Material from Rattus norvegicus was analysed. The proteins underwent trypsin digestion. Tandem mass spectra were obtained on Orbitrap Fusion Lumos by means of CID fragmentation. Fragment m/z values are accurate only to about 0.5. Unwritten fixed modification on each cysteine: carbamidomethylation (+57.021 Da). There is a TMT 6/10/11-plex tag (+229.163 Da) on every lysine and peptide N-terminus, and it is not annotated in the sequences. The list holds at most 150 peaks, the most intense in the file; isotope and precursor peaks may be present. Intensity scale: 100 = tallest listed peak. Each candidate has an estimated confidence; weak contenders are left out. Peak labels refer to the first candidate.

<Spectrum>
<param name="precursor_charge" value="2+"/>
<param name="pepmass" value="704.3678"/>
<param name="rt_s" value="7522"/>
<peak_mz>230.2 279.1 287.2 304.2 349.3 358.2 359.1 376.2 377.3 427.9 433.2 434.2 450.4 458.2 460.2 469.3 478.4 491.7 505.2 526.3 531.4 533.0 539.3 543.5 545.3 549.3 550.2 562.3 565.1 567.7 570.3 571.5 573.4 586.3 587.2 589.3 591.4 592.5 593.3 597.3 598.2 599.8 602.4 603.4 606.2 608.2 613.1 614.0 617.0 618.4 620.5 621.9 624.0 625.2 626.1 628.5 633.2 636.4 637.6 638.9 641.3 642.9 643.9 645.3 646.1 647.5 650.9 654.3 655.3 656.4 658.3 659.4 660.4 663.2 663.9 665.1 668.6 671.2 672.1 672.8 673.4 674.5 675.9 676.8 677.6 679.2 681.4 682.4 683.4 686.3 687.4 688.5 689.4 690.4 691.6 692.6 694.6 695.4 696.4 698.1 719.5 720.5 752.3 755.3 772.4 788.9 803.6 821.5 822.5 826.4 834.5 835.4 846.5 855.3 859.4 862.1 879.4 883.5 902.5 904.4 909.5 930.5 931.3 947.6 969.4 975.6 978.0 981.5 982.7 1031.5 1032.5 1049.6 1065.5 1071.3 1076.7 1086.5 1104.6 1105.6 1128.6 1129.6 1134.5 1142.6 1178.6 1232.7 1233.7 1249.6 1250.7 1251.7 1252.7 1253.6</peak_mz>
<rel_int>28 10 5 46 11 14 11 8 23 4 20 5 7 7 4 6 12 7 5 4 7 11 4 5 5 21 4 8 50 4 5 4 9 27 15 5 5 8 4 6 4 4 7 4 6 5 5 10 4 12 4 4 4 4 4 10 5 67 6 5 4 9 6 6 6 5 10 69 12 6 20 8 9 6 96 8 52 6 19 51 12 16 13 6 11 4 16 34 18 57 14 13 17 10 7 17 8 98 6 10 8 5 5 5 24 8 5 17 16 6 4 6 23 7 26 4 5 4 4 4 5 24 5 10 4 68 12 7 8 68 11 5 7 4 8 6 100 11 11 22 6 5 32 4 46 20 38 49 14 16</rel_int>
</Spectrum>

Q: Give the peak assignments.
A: y2 +ER = 304.2 | y3 +E = 433.2 | y4 +E = 562.3 | y6 +PL = 772.4 | y7 +S = 859.4 | y8 +A = 930.5 | y9 +T = 1031.5 | b1 +F = 377.3 | b2 +T = 478.4 | b3 +A = 549.3 | b4 +S = 636.4 | b6 +PL = 846.5 | b7 +E = 975.6 | b8 +E = 1104.6 | b9 +E = 1233.7 | y2-17 = 287.2 | y5-17 = 658.3 | b2-18 = 460.2 | b3-18 = 531.4 | b4-18 = 618.4 | b8-18 = 1086.5 | a1 = 349.3 | a2 = 450.4 | prec-18^2+ = 695.4 | y3 M+1 = 434.2 | b3 M+1 = 550.2 | y5-17 M+1 = 659.4 | y9 M+1 = 1032.5 | b8 M+1 = 1105.6

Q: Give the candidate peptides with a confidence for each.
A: FTASPLEEER [99%]

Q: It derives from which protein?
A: Biliverdin reductase A (Blvra, P46844), residues 151 to 160.

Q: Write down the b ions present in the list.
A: b1, b2, b3, b4, b6, b7, b8 and b9.

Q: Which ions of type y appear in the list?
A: y2, y3, y4, y6, y7, y8 and y9.